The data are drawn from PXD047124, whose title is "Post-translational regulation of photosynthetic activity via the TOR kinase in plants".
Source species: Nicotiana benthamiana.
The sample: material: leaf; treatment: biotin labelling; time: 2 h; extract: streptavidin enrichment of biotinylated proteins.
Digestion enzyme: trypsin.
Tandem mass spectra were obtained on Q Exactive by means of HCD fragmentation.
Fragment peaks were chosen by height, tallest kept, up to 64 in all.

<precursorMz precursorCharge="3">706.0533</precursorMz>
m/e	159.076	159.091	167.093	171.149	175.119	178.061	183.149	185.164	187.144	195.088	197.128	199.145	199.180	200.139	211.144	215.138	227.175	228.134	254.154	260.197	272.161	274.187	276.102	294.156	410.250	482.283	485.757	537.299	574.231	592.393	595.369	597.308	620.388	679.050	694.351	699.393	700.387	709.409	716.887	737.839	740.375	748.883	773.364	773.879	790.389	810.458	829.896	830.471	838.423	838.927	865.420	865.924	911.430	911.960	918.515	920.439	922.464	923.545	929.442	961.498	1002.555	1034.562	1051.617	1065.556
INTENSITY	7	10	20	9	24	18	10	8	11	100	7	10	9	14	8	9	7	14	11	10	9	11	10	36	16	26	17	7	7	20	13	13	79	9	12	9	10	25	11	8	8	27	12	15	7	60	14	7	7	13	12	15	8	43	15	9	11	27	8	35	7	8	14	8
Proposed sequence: GRPVPIPGSGM[Oxidation]QLTNIAHVR [0.99]
PTMs: oxidation on M11 | Elemental formula: C91H154N30O26S | Calculated mass: 2115.1371 Da | Bonds covered: 12 of 19 | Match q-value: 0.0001 | Precursor neutral mass: 2115.138 Da | Residues whose order the peaks leave open: G1-V4, P7-G10, A17-H18
Explained peaks: 175.119 (y1), 183.149 (internal PI-CO), 187.144 (internal LT-CO), 197.128 (internal PV), 200.139 (internal NI-CO), 211.144 (internal PI), 215.138 (internal LT), 228.134 (internal NI), 254.154 (b5++), 274.187 (y2), 276.102 (internal M[Oxidation]Q), 294.156 (b3-NH3), 410.250 (b4), 482.283 (y4), 574.231 (internal PGSGM[Oxidation]Q), 592.393 (a6), 595.369 (y5), 597.308 (b12++), 620.388 (b6), 700.387 (precursor-NH3+++), 709.409 (y6), 716.887 (y14-CH4SO++), 740.375 (y14-NH3++), 748.883 (y14++), 810.458 (y7), 918.515 (b10), 923.545 (y8), 1034.562 (y9-NH3), 1065.556 (b11)